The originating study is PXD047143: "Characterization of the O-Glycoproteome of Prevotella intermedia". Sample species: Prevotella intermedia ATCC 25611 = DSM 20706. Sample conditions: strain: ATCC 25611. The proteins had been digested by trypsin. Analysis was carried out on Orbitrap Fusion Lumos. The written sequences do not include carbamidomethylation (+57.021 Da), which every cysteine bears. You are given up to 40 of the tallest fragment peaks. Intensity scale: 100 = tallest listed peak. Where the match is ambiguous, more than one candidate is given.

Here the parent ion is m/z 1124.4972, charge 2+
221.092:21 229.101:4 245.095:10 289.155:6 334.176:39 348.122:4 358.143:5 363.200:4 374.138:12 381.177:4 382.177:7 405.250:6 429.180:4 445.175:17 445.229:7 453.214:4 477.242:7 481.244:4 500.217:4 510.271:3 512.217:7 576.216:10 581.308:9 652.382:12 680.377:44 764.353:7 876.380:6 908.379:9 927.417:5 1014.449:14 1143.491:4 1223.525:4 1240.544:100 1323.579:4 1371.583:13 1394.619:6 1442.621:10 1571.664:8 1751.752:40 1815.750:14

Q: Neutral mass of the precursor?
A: 2246.980 Da, calculated as (m/z − 1.00728) × 2.

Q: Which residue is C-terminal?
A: Arginine (R).

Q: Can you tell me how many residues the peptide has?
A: It contains 20 residues.

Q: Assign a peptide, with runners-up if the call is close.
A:
1. YGLVPM(+15.99)EAMPESYSAENTSR: almost certain

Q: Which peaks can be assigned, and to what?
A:
- y(3), 363.20
- y(4), 477.24
- y(7), 764.35
- y(8), 927.42
- y(9), 1014.45
- y(10), 1143.49
- y(11), 1240.54
- y(12), 1371.58
- y(13), 1442.62
- y(16), 1815.75
- y(16)^2, 908.38
- b(2), 221.09
- b(3), 334.18
- b(14), 1571.66
- y(11)-NH3, 1223.53
- y(16)-CH4SO, 1751.75
- y(16)-CH4SO^2, 876.38
- int MP, 229.10
- int PM(+15.99), 245.10
- int M(+15.99)EA, 348.12
- int MPE, 358.14
- int PM(+15.99)E, 374.14
- int EAMP, 429.18
- int PM(+15.99)EA, 445.18
- int PM(+15.99)EAM, 576.22

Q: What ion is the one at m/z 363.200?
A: You are looking at y(3) at m/z 363.200, which corresponds to the last 3 residues (TSR), charge 1+.